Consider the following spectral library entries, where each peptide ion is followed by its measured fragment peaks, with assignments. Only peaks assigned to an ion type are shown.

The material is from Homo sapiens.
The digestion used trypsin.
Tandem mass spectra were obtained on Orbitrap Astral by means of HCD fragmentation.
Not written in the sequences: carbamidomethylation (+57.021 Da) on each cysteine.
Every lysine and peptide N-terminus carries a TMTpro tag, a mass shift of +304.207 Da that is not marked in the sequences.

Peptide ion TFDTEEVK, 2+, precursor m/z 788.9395
305.217=32% <tag ion>
378.268=14% <a1>
406.262=33% <b1>
451.319=100% <y1>
535.323=12% <b2-H2O>
550.386=46% <y2>
553.330=28% <b2>
668.357=64% <b3>
679.428=44% <y3>
769.411=11% <b4>
870.453=16% <a5>
898.446=71% <b5>
909.520=11% <y5>
1027.488=80% <b6>
1126.549=25% <b7>
Confidence in the match: very strong, 99%

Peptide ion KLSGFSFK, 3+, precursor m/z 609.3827
305.213=48% <tag ion>
369.261=23% <b1^2+>
451.319=100% <y1>
497.828=37% <b4^2+>
571.368=22% <b5^2+>
598.385=33% <y2>
603.382=36% <precursor-H2O^3+>
606.371=20% <b6-NH3^2+>
614.885=55% <b6^2+>
685.418=41% <y3>
889.510=19% <y5>
976.541=20% <y6>
1089.627=37% <y7>
1141.719=51% <b5>
Confidence in the match: very strong, 99%